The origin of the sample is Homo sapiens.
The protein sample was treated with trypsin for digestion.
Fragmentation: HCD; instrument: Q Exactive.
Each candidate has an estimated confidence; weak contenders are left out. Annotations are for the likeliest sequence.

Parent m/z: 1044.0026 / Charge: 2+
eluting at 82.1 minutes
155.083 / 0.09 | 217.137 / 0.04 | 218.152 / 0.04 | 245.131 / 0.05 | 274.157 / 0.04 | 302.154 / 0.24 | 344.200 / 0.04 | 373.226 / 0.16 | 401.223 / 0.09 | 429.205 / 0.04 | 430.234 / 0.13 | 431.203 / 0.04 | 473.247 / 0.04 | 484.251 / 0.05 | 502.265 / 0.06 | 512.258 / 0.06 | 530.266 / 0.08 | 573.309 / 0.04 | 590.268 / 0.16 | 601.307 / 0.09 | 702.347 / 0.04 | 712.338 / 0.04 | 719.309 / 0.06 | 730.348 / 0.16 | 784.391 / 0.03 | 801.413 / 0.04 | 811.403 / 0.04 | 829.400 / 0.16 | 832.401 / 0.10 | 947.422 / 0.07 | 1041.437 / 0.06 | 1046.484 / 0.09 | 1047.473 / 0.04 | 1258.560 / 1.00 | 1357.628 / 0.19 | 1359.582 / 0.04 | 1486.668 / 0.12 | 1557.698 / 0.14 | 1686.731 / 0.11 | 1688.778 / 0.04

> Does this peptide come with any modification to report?
Yes. What should be reported: carbamidomethylation on C15.

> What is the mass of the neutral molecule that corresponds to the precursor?
By the relation M = (m/z − 1.00728) × 2, M is 2085.991 Da.

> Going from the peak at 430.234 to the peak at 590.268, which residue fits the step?
Gap of 160.034 observed, consistent with residue mass 160.031 for cysteine (C) with carbamidomethylation.

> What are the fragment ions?
1258.56 [y11], 302.15 [b3], 1357.63 [y12], 829.40 [b8], 590.27 [y5], 373.23 [a4], 730.35 [b7], 1557.70 [y14], 430.23 [y4], 1486.67 [y13], 1686.73 [y15], 832.40 [y7], 401.22 [b4], 601.31 [b6], 155.08 [b2], 1046.48 [y9], 530.27 [b5], 947.42 [y8], 512.26 [b5-H2O], 719.31 [y6], 245.13 [internal-PF], 217.14 [internal-PF-CO], 712.34 [b7-H2O], 702.35 [a7], 274.16 [a3], 218.15 [y2], 811.40 [b8-H2O], 473.25 [internal-PFVE], 573.31 [a6], 429.21 [internal-VEAE], 344.20 [internal-PFV]

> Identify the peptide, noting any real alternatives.
1. GPFVEAEVPDVDLEC[Carbamidomethyl]PDAK - 0.99

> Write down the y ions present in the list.
y2, y4, y5, y6, y7, y8, y9, y11, y12, y13, y14 and y15.

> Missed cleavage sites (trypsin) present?
Missed sites: 0.

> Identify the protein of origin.
Neuroblast differentiation-associated protein AHNAK (AHNAK, Q09666), residues 1819 to 1837.

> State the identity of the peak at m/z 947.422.
m/z 947.422 is assigned as y8, that is, the last 8 residues (DLECPDAK), charge 1+.